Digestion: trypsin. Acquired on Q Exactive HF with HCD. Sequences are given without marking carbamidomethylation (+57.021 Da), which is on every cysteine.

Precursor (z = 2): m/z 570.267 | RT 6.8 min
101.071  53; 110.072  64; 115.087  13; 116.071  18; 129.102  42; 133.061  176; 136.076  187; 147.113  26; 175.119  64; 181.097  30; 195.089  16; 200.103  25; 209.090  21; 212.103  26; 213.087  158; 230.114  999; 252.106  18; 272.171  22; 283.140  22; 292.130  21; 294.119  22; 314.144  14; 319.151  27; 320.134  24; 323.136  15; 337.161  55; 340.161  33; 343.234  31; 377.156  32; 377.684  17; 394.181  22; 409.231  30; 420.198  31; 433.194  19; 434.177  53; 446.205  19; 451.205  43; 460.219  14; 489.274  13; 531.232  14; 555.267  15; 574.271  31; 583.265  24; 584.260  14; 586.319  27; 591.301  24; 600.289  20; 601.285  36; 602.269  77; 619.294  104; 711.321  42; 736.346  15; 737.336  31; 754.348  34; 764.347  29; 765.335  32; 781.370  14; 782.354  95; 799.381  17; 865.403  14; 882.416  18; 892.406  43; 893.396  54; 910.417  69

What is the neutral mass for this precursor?
Subtract 1.00728 from the m/z and multiply the result by 2: 1138.519 Da.

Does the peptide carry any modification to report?
Negative.

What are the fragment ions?
* 101.071 = a1
* 110.072 = imm H
* 133.061 = y1
* 136.076 = imm Y
* 195.089 = int. HG
* 200.103 = b2
* 212.103 = y2-H2O
* 213.087 = y2-NH3
* 230.114 = y2
* 283.140 = int. GGPA
* 292.130 = int. YQ
* 319.151 = b3-H2O
* 320.134 = b3-NH3
* 337.161 = b3
* 340.161 = y3-H2O
* 377.156 = b4-NH3
* 394.181 = b4
* 433.194 = b5-H2O
* 434.177 = b5-NH3
* 451.205 = b5
* 460.219 = int. PAYQ
* 531.232 = b6-NH3
* 591.301 = a7
* 601.285 = b7-H2O
* 602.269 = b7-NH3
* 619.294 = b7
* 764.347 = b8-H2O
* 765.335 = b8-NH3
* 782.354 = b8
* 882.416 = a9
* 892.406 = b9-H2O
* 893.396 = b9-NH3
* 910.417 = b9

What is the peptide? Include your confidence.
QAHGGPAYQPN 99%

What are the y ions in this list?
y1 and y2.

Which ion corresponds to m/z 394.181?
The signal at m/z 394.181 is annotated b4: the first 4 residues (QAHG), charge 1+.